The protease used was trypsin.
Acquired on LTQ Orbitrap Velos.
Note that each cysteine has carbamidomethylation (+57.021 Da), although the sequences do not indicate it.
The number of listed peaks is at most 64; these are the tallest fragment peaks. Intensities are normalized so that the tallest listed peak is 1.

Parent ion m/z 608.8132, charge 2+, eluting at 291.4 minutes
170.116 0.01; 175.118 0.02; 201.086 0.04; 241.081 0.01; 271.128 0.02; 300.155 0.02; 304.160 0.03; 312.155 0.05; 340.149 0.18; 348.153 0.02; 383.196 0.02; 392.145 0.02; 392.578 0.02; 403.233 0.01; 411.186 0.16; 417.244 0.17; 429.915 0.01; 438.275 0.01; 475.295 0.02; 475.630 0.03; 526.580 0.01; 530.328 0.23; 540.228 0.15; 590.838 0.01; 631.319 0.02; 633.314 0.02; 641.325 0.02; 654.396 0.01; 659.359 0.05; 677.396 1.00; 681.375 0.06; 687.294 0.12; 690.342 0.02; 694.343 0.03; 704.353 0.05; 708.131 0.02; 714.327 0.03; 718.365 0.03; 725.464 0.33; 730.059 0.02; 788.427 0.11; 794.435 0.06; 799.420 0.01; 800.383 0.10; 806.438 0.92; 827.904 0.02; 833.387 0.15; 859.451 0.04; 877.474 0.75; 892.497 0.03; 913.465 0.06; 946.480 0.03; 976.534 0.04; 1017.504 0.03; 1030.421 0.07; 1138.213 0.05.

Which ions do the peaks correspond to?
y1: 175.118
y2: 304.160
y3: 417.244
y4: 530.328
y5: 677.396
y6: 806.438
y7: 877.474
y8: 976.534
b2: 241.081
b3: 340.149
b4: 411.186
b5: 540.228
b6: 687.294
b7: 800.383
b8: 913.465
y6-H2O: 788.427
a3: 312.155
int. AE: 201.086
int. EVA: 300.155
int. AEF: 348.153

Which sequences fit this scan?
#1 (pyro)-QEVAEFILER - 99%

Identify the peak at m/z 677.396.
Ion: y5. m/z: 677.396. Corresponds to the last 5 residues (FILER), charge 1+.

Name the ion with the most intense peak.
Ion y5 is the peak at m/z 677.396: the last 5 residues (FILER), charge 1+.